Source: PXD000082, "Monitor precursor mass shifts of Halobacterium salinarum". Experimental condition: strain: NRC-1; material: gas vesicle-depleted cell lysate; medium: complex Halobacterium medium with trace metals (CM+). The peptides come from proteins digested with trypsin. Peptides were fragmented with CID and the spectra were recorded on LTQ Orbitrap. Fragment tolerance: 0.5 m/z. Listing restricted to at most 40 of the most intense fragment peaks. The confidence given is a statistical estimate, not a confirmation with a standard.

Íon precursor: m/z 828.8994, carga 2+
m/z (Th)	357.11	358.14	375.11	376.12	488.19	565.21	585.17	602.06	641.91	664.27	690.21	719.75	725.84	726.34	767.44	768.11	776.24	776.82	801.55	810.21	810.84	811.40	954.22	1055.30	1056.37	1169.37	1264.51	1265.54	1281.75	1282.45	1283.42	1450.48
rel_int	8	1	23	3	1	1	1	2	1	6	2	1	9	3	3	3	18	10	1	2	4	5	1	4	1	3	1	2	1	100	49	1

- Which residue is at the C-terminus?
  The residue is serine (S).

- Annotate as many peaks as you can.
  - y(5), 488.19
- y(10), 1055.30
- b(10), 1169.37
- b(13)++, 725.84
- b(14)++, 776.82
- b(14)-H2O++, 767.44
- b(3)-H2O or y(4)-H2O, 357.11
- y(4) or b(3), 375.11
- y(12) or b(11), 1282.45

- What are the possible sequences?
  MQDNITTDHIIPATS [99%]

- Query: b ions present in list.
  b10, b13 and b14.

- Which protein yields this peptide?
  Aconitase (can, Q9HMF1, Halobacterium salinarum), residues 482 to 496.

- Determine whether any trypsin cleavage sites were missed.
  Missed sites: 0.